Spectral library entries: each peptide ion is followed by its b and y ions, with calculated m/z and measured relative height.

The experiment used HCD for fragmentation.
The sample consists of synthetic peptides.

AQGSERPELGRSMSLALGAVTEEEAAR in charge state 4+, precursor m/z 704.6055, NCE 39
[
175.119; 47% [y1]
200.103; 18% [b2]
246.156; 10% [y2]
257.124; 2% [b3]
317.193; 27% [y3]
446.236; 37% [y4]
575.278; 57% [y5]
591.305; 5% [b11++]
629.300; 8% [b6]
700.341; 3% [b13++]
726.353; 5% [b7]
743.857; 10% [b14++]
800.399; 23% [b15++]
805.369; 100% [y7]
835.918; 62% [b16++]
855.396; 7% [b8]
857.422; 5% [b25+++]
872.773; 14% [y25+++]
892.460; 15% [b17++]
904.437; 21% [y8]
920.970; 68% [b18++]
956.489; 40% [b19++]
975.474; 7% [y9]
1032.496; 15% [y10]
1145.580; 3% [y11]
]

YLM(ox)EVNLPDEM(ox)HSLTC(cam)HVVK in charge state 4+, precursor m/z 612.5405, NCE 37
[
147.113; 69% [y1]
173.128; 11% [y3++]
246.181; 81% [y2]
277.155; 29% [b2]
345.250; 29% [y3]
424.190; 57% [b3]
482.309; 20% [y4]
523.578; 9% [y13+++]
540.785; 18% [y9++]
553.233; 93% [b4]
632.310; 6% [y16+++]
642.339; 25% [y5]
652.301; 54% [b5]
678.824; 12% [y11++]
736.337; 29% [y12++]
743.387; 36% [y6]
766.344; 47% [b6]
784.863; 100% [y13++]
841.405; 6% [y14++]
856.471; 29% [y7]
898.427; 7% [y15++]
943.503; 57% [y8]
1080.562; 27% [y9]
]

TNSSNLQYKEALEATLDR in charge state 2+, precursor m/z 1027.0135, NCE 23
[
175.119; 53% [y1]
504.278; 30% [y4]
575.315; 25% [y5]
617.289; 24% [b6]
704.357; 30% [y6]
745.348; 23% [b7]
832.436; 29% [y14++]
875.952; 38% [y15++]
888.479; 46% [y8]
908.411; 31% [b8]
919.468; 100% [y16++]
1036.506; 21% [b9]
1145.616; 54% [y10]
1165.548; 28% [b10]
1308.679; 77% [y11]
1436.738; 62% [y12]
1478.712; 29% [b13]
1878.908; 47% [b17]
]

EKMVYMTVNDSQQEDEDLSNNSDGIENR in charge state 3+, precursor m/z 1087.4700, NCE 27
[
175.119; 15% [y1]
258.145; 11% [b2]
289.162; 35% [y2]
389.185; 13% [b3]
418.204; 60% [y3]
488.254; 27% [b4]
531.289; 9% [y4]
588.310; 52% [y5]
609.789; 4% [y11++]
651.317; 17% [b5]
703.337; 25% [y6]
782.358; 22% [b6]
790.369; 42% [y7]
883.405; 9% [b7]
899.885; 5% [b15++]
904.412; 35% [y8]
917.888; 3% [y16++]
982.474; 21% [b8]
1018.455; 43% [y9]
1021.919; 7% [b17++]
1096.517; 5% [b9]
1105.487; 100% [y10]
1211.543; 9% [b10]
1218.571; 21% [y11]
1298.576; 5% [b11]
1333.598; 18% [y12]
1426.634; 6% [b12]
1462.641; 7% [y13]
1554.693; 5% [b13]
1577.667; 15% [y14]
1706.710; 5% [y15]
]

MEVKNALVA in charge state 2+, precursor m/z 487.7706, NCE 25
[
189.123; 25% [y2]
261.090; 15% [b2]
337.171; 4% [b6++]
357.729; 4% [y7++]
360.159; 3% [b3]
393.713; 30% [b7++]
443.247; 18% [b8++]
488.254; 100% [b4]
615.382; 5% [y6]
673.334; 20% [b6]
714.451; 14% [y7]
786.418; 90% [b7]
843.493; 6% [y8]
885.486; 10% [b8]
]

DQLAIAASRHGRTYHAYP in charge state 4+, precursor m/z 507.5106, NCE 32
[
116.071; 100% [y1]
244.093; 68% [b2]
279.134; 18% [y2]
357.177; 9% [b3]
428.214; 2% [b4]
448.890; 2% [y11+++]
454.225; 2% [y7++]
496.248; 3% [y13+++]
533.943; 4% [y14+++]
557.622; 7% [y15+++]
559.957; 3% [b15+++]
583.636; 1% [b16+++]
595.317; 3% [y16+++]
612.335; 2% [b6]
629.315; 1% [y10++]
672.831; 5% [y11++]
683.372; 6% [b7]
689.371; 1% [b13++]
708.350; 2% [y12++]
743.869; 14% [y13++]
770.903; 1% [b14++]
800.411; 7% [y14++]
835.929; 11% [y15++]
839.432; 3% [b15++]
874.951; 3% [b16++]
]

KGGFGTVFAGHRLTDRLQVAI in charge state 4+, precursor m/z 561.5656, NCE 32
[
132.102; 60% [y1]
186.124; 3% [b2]
203.139; 28% [y2]
274.645; 3% [b6++]
302.207; 1% [y3]
324.179; 1% [b7++]
390.214; 6% [b4]
397.713; 1% [b8++]
447.235; 12% [b5]
483.948; 1% [y13+++]
530.272; 39% [b11++]
532.970; 8% [y14+++]
548.283; 59% [b6]
565.993; 1% [y15+++]
567.638; 2% [b16+++]
592.859; 3% [y10++]
605.332; 3% [b17+++]
647.351; 57% [b7]
648.018; 46% [b18+++]
661.389; 12% [y11++]
681.041; 50% [b19+++]
689.899; 69% [y12++]
704.720; 75% [b20+++]
705.720; 22% [y20+++]
725.418; 100% [y13++]
772.902; 2% [b15++]
794.420; 10% [b8]
798.952; 100% [y14++]
814.478; 1% [y7]
848.486; 12% [y15++]
865.457; 1% [b9]
899.010; 3% [y16++]
907.495; 3% [b17++]
915.526; 2% [y8]
922.478; 1% [b10]
927.521; 3% [y17++]
971.524; 1% [b18++]
1028.610; 1% [y9]
]

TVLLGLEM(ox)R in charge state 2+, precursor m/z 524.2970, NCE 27
[
175.119; 9% [y1]
201.123; 81% [b2]
314.207; 62% [b3]
322.154; 3% [y2]
367.697; 7% [y6++]
424.239; 33% [y7++]
427.292; 11% [b4]
451.197; 10% [y3]
564.281; 11% [y4]
621.302; 100% [y5]
726.440; 4% [b7]
734.387; 52% [y6]
847.471; 62% [y7]
]